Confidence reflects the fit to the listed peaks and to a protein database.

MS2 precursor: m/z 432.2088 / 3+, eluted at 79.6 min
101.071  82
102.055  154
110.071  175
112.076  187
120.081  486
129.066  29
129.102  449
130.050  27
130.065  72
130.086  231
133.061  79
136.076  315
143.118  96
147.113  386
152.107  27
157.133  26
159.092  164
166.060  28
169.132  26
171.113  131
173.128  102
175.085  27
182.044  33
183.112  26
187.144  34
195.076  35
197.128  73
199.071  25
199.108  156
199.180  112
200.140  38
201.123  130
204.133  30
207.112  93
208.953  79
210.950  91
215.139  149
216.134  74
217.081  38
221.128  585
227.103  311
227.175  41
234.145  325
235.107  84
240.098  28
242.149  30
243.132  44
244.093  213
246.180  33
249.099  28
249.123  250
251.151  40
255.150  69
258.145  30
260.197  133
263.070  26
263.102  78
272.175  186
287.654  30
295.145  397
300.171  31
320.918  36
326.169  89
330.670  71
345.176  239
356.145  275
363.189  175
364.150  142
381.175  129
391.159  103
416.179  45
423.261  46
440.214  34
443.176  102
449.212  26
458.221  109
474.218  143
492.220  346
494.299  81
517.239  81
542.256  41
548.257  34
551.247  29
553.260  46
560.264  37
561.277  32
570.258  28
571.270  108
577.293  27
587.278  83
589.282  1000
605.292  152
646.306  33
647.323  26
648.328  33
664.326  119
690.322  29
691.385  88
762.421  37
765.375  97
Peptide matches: {"TFDQLTPEESK": "very strong, 99%"}
Calculated monoisotopic mass: 1293.6089 Da
Precursor mass error: -3.3 ppm
Explained intensity: 62%
Cleavages seen: 7 of 10
Source protein: Calumenin (CALU, O43852)
Protein positions: 60-70
Organism: Homo sapiens
Neutral mass: 1293.605 Da
Order not fixed by the main ion series: T1-F2, Q4-L5, P7-E8
Peak identities: 147.113: y1, 234.145: y2, 363.189: y3, 589.282: y5, 295.145: y5++, 249.123: b2, 364.150: b3, 605.292: b5, 129.102: y1-H2O, 130.086: y1-NH3, 216.134: y2-H2O, 345.176: y3-H2O, 474.218: y4-H2O, 571.270: y5-H2O, 587.278: b5-H2O, 221.128: a2, 577.293: a5, 171.113: int(TP-CO), 187.144: int(LT-CO), 197.128: int(LT-H2O), 199.071: int(ES-H2O), 199.108: int(TP), 215.139: int(LT), 217.081: int(ES), 227.103: int(PE), 235.107: int(FD-CO), 242.149: int(QL), 244.093: int(DQ), 263.102: int(FD), 356.145: int(PEE), 391.159: int(FDQ), 443.176: int(PEES), 458.221: int(DQLT), 101.071: immonium Q, 102.055: immonium E, 120.081: immonium F

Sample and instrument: Material from Homo sapiens was analysed. Sample details: material: colorectal tissue, microdissected cells (FFPE); clinical group: adenoma. Proteins were cut into peptides with trypsin. MS/MS fragmentation: HCD.